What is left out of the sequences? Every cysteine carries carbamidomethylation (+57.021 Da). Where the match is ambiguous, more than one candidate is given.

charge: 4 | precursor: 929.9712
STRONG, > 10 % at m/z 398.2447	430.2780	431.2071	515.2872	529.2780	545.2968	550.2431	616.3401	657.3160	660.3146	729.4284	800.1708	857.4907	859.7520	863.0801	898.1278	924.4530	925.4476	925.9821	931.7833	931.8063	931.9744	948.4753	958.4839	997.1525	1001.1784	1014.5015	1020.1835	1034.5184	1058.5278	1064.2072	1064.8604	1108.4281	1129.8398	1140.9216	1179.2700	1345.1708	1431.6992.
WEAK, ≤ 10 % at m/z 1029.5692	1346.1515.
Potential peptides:
#1 LANVMMGPYRQDLLAQCDRVDQLTAQLADLAAR 0.90
Modified residues: only the fixed ones | Formula: C157H262N48O50S3 | Theoretical neutral mass: 3715.8597 Da | Measured neutral mass: 3715.856 Da | Order taken from the database: L1-V4, G7-Q16, C17-L23, T24-A25, L30-R33
Identified fragments: 398.2447 (b_4) | 430.2780 (y_4) | 515.2872 (y_10(2+)) | 529.2780 (b_5) | 545.2968 (y_5) | 616.3401 (y_6) | 660.3146 (b_6) | 729.4284 (y_7) | 857.4907 (y_8) | 958.4839 (y_17(2+)) | 1029.5692 (y_10) | 1034.5184 (b_27(3+))

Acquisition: The origin of the sample is Ovis aries. Proteins were subjected to digestion with trypsin. The spectra were recorded on timsTOF Pro.